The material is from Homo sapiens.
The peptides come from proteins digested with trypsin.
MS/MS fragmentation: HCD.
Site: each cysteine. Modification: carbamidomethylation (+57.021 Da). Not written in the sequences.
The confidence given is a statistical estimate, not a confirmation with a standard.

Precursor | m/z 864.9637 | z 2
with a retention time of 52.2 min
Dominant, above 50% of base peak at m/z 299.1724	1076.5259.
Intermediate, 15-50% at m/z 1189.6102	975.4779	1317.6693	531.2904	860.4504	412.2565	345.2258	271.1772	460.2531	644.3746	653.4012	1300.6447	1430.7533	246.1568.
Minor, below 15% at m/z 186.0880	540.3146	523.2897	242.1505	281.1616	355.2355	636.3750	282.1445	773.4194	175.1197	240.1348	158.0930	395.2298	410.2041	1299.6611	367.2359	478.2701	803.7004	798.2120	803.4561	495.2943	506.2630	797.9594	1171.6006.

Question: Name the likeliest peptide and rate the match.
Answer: NALLQLTDSQ[Deamidated]IADVAR
Assignment confidence: 99%

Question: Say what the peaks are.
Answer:
  158.0930 a2
  175.1197 y1
  186.0880 b2
  242.1505 internal-LQ
  246.1568 y2
  271.1772 a3
  281.1616 b3-H2O
  282.1445 b3-NH3
  299.1724 b3
  345.2258 y3
  355.2355 internal-LLQ
  395.2298 b4-NH3
  412.2565 b4
  460.2531 y4
  523.2897 b5-NH3
  531.2904 y5
  540.3146 b5
  636.3750 b6-NH3
  644.3746 y6
  653.4012 b6
  773.4194 y7
  860.4504 y8
  975.4779 y9
  1076.5259 y10
  1171.6006 y11-H2O
  1189.6102 y11
  1299.6611 y12-H2O
  1300.6447 y12-NH3
  1317.6693 y12
  1430.7533 y13

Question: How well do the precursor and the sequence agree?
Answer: From the calculated m/z, 864.9600, an error of +4.3 ppm follows.

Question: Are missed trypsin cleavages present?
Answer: Zero.

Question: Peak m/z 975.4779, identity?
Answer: m/z: 975.4779 | Ion: y9 | Description: the last 9 residues (DSQIADVAR), charge 1+